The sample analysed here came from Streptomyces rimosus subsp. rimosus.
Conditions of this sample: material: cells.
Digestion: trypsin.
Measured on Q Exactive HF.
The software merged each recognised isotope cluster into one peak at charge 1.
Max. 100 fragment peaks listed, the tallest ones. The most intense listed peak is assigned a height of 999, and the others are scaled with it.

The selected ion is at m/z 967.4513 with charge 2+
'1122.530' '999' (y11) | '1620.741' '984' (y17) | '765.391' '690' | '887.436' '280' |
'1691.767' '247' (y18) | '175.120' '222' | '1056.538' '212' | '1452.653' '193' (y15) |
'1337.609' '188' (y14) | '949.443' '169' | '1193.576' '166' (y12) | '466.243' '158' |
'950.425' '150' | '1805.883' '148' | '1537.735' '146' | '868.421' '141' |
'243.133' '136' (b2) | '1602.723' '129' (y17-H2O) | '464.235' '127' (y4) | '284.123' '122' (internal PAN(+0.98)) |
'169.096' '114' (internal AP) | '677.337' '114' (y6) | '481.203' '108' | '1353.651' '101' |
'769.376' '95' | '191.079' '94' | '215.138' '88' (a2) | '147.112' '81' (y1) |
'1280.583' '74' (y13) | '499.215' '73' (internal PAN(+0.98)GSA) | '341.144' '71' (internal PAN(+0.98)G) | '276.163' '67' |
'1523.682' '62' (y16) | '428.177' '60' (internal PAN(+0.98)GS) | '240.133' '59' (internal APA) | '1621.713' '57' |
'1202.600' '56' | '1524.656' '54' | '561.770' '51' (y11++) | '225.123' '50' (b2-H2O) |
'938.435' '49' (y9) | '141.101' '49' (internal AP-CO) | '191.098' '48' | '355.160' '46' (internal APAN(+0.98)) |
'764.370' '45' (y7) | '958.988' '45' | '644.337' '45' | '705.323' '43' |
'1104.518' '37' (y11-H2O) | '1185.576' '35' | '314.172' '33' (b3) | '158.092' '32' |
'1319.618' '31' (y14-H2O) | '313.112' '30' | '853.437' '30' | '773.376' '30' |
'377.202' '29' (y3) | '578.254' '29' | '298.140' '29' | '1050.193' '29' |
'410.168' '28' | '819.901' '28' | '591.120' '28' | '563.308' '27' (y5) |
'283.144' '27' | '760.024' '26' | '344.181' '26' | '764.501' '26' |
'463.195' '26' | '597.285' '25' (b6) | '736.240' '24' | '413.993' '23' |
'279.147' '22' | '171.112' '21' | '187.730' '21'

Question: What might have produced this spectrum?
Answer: ELAPAN(+0.98)GSAPSSSSNVSTEK - 99%

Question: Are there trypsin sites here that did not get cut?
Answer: None were missed.

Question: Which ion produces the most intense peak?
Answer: m/z: 1122.530 | Ion: y11 | Description: the last 11 residues (PSSSSNVSTEK), charge 1+